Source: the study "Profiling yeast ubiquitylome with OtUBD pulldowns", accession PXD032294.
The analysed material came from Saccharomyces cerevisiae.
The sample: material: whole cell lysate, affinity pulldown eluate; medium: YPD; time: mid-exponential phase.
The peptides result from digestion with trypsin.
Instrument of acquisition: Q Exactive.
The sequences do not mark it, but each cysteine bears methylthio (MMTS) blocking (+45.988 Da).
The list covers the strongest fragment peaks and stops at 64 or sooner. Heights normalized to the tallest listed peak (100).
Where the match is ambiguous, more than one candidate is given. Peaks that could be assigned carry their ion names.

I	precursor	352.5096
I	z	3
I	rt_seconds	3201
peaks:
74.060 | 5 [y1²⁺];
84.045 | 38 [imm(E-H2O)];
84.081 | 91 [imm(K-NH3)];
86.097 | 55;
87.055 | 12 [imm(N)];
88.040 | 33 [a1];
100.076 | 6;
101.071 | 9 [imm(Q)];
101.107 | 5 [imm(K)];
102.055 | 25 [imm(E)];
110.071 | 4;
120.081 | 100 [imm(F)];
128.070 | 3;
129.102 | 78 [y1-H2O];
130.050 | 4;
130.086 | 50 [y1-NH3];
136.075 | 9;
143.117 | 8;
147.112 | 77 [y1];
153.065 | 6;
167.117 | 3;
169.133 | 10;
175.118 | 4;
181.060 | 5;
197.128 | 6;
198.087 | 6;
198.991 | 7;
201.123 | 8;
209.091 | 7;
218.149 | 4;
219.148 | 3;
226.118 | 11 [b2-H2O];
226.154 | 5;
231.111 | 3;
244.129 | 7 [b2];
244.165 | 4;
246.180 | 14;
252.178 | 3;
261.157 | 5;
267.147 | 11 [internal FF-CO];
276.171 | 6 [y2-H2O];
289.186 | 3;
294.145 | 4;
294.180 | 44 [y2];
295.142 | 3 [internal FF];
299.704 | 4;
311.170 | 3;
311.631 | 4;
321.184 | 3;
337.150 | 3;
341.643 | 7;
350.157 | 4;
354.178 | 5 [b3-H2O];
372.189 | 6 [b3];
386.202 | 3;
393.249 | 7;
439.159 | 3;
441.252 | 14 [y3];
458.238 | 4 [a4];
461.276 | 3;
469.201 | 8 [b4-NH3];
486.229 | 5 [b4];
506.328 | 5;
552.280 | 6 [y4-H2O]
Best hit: DKQNEFFK
Chance of being right: 99%
PTMs: none
Molecular formula: C48H70N12O15
Error: -1.3 ppm
Bonds covered: 6 of 7
Protein: Protein ECM21 (ECM21, P38167)
Residues: 1063-1070
Species: Saccharomyces cerevisiae
Order taken from the database: D1-K2